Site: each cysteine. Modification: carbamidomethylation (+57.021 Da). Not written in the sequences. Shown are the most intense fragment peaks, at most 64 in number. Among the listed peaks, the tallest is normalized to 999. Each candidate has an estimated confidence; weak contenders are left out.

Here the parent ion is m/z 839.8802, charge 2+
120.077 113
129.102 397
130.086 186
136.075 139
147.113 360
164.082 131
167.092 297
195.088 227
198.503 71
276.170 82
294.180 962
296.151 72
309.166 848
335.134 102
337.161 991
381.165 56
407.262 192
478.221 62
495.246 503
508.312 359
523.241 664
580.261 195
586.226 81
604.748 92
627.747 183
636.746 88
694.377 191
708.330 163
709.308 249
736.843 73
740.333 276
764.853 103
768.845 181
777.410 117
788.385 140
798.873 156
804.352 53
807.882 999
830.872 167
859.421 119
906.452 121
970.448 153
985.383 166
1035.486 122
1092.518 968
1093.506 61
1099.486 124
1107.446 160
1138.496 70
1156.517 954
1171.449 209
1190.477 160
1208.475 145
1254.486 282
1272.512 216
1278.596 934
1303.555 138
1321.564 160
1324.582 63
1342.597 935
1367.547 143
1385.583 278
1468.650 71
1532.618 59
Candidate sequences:
  AAGHWGEEM(+15.99)GETIFK: very high, 99%
Modified residues: oxidation on M9
Formula: C74H107N19O24S
Precursor error: +0.1 ppm
From protein: Guanine nucleotide-exchange factor SEC12 (SMACR_06448, A0A8S8ZIM4)
Species: Sordaria macrospora
Fragment assignments:
129.102	y1-H2O
130.086	y1-NH3
147.113	y1
167.092	int GH-CO
195.088	int GH
276.170	y2-H2O
294.180	y2
309.166	a4
337.161	b4
381.165	int GHW
407.262	y3
495.246	a5
508.312	y4
523.241	b5
580.261	b6
586.226	b11++
627.747	b12-H2O++
636.746	b12++
694.377	y6
708.330	y12-CH4SO++
709.308	b7
736.843	y13-CH4SO++
740.333	y12++
768.845	y13++
777.410	y7-CH4SO
804.352	y14++
807.882	precursor-CH4SO++
830.872	precursor-H2O++
906.452	y8-CH4SO
970.448	y8
985.383	b9
1092.518	y10-CH4SO
1099.486	y9
1107.446	b11-CH4SO
1138.496	y10-H2O
1156.517	y10
1171.449	b11
1254.486	b12-H2O
1272.512	b12
1278.596	y11-CH4SO
1324.582	y11-H2O
1342.597	y11
1367.547	b13-H2O
1385.583	b13
1468.650	b14-CH4SO

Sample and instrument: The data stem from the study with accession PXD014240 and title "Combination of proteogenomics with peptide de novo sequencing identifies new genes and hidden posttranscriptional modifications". The sample comes from Sordaria macrospora. Recorded for this sample: strain: R19027 (wild type); genotype: wild type; genome: PRJNA391581; material: mycelium; time: 7 days; medium: BMM liquid medium; method: trypsin digestion, pH 8. For digestion, trypsin was used.